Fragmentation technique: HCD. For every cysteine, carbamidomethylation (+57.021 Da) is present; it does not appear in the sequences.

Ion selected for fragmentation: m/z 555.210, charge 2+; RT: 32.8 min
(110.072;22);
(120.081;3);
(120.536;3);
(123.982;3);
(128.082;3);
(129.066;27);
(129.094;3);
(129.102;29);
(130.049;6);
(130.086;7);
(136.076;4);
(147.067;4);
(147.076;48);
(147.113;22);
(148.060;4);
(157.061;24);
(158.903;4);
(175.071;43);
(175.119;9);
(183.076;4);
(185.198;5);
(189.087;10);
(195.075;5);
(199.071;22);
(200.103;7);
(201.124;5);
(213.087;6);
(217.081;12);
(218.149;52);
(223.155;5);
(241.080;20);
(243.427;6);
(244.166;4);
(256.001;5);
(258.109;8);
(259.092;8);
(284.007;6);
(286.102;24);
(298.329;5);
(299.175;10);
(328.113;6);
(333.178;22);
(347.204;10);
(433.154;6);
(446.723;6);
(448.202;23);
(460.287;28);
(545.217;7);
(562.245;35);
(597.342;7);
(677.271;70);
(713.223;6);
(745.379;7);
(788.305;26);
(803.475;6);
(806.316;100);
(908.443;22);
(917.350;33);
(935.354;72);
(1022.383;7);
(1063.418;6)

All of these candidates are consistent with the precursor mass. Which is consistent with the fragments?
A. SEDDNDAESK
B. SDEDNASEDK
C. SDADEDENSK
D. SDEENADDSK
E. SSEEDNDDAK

Option: E; peptide: SSEEDNDDAK.

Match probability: 0.90
Peak assignments: 129.10 [y1-H2O] | 130.09 [y1-NH3] | 147.08 [a2] | 147.11 [y1] | 157.06 [b2-H2O] | 175.07 [b2] | 189.09 [SE-CO internal] | 199.07 [SE-H2O internal] | 201.12 [y2-NH3] | 217.08 [SE internal] | 218.15 [y2] | 241.08 [EE-H2O internal] | 259.09 [EE internal] | 286.10 [b3-H2O] | 333.18 [y3] | 433.15 [b4] | 448.20 [y4] | 545.22 [y5-NH3] | 562.25 [y5] | 677.27 [y6] | 788.31 [y7-H2O] | 806.32 [y7] | 917.35 [y8-H2O] | 935.35 [y8] | 1022.38 [y9]